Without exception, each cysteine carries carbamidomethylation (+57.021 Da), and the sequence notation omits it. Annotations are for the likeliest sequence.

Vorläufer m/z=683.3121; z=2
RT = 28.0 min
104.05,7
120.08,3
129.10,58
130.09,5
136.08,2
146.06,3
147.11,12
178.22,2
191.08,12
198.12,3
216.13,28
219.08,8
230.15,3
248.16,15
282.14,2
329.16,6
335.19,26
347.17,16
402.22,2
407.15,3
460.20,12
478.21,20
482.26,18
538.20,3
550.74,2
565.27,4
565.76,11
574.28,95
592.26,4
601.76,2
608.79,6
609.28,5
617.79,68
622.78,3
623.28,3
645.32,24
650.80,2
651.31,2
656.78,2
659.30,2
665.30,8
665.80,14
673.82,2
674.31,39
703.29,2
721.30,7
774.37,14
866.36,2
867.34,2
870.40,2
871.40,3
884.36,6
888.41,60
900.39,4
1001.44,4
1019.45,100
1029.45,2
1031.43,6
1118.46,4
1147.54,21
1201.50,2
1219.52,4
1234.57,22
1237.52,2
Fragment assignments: 147.11 = y1, 248.16 = y2, 335.19 = y3, 482.26 = y4, 645.32 = y5, 774.37 = y6, 888.41 = y7, 1019.45 = y8, 1147.54 = y9, 574.28 = y9^2, 1234.57 = y10, 617.79 = y10^2, 219.08 = b2, 347.17 = b3, 478.21 = b4, 592.26 = b5, 721.30 = b6, 884.36 = b7, 1031.43 = b8, 1118.46 = b9, 1219.52 = b10, 129.10 = y1-H2O, 130.09 = y1-NH3, 230.15 = y2-H2O, 870.40 = y7-H2O, 1001.44 = y8-H2O, 565.27 = y9-H2O^2, 565.76 = y9-NH3^2, 609.28 = y10-NH3^2, 329.16 = b3-H2O, 460.20 = b4-H2O, 703.29 = b6-H2O, 866.36 = b7-H2O, 867.34 = b7-NH3, 1201.50 = b10-H2O, 191.08 = a2, 674.31 = p-H2O^2, 198.12 = internal SK-H2O, 216.13 = internal SK, 407.15 = internal NEY, 538.20 = internal MNEY, 104.05 = imm. M, 120.08 = imm. F, 136.08 = imm. Y
Assignment: MSKMNEYFSTK, 99%
Modified residues: none
Elemental formula: C59H92N14O19S2
Calculated mass: 1364.6105 Da
Mass error: -0.6 ppm
Intensity explained: 92%
Bonds covered: 10 of 10
Observed mass: 1364.610 Da
Order not shown by the fragments: none

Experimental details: Recorded for this sample: run type: standard. Frag. method: HCD. These are synthetic peptides, not a digest.